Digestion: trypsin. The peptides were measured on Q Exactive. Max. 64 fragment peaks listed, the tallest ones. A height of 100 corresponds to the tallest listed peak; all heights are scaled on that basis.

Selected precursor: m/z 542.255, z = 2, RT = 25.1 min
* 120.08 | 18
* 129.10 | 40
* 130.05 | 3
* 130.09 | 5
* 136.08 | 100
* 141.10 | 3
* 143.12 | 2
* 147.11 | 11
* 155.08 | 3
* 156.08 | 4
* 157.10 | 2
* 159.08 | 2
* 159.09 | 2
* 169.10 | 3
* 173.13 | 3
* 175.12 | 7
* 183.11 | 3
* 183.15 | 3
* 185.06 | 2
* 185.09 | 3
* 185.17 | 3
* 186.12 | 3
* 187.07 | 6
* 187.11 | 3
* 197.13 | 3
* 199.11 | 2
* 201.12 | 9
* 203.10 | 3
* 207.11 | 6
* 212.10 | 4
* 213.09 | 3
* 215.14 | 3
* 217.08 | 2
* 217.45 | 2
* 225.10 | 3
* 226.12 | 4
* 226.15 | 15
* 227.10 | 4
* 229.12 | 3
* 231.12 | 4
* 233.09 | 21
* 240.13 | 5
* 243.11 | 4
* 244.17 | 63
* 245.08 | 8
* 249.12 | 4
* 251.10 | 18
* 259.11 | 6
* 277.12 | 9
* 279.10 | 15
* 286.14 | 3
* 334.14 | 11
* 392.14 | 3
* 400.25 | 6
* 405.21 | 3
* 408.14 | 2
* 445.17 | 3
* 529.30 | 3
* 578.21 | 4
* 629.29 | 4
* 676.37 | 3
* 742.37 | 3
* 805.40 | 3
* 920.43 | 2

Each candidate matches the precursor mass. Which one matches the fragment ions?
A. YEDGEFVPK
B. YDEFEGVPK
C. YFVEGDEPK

Best fit: B

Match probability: 0.99
Labelled peaks: 136.08 immonium Y; 244.17 y2; 129.10 y1-H2O; 120.08 immonium F; 251.10 a2; 279.10 b2; 226.15 y2-H2O; 147.11 y1; 334.14 internal-FEG; 277.12 internal-EF; 245.08 internal-DE; 187.07 internal-EG; 259.11 internal-EF-H2O; 400.25 y4; 130.09 y1-NH3; 249.12 internal-EF-CO; 805.40 y7; 676.37 y6; 529.30 y5; 197.13 internal-VP; 392.14 internal-DEF; 286.14 internal-EGV; 159.08 internal-EG-CO; 217.08 internal-DE-CO; 408.14 b3; 920.43 y8; 157.10 internal-GV